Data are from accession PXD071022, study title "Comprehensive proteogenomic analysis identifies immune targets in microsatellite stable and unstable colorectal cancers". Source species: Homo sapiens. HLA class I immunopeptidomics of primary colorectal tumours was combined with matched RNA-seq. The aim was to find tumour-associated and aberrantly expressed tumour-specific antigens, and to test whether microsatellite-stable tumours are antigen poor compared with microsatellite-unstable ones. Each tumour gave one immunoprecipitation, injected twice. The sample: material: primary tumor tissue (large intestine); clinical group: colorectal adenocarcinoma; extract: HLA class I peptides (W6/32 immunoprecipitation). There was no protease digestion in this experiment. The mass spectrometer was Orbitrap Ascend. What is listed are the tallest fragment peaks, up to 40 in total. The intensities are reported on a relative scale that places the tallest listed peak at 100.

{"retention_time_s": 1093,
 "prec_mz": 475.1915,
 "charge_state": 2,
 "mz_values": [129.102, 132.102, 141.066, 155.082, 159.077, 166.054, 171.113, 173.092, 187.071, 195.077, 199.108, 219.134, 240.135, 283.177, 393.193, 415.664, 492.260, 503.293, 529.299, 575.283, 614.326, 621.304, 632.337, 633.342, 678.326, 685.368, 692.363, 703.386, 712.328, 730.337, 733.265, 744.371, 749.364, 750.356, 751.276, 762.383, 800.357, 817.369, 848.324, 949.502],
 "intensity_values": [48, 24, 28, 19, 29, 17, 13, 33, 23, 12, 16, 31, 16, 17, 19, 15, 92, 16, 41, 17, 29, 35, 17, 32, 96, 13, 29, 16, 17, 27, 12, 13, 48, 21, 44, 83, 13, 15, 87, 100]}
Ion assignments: [(848.324, "y7"), (751.276, "y6"), (199.108, "b2"), (415.664, "y7-H2O^2+"), (171.113, "a2"), (733.265, "y6-H2O")]
Sequence: TPSM[+15.9949]EHTM - 60%; or TPSMEHTM[+15.9949] - 30%
The peaks do not settle the modification site.
Source protein: RNA-binding motif, single-stranded-interacting protein 1 (RBMS1, P29558) | Species: Homo sapiens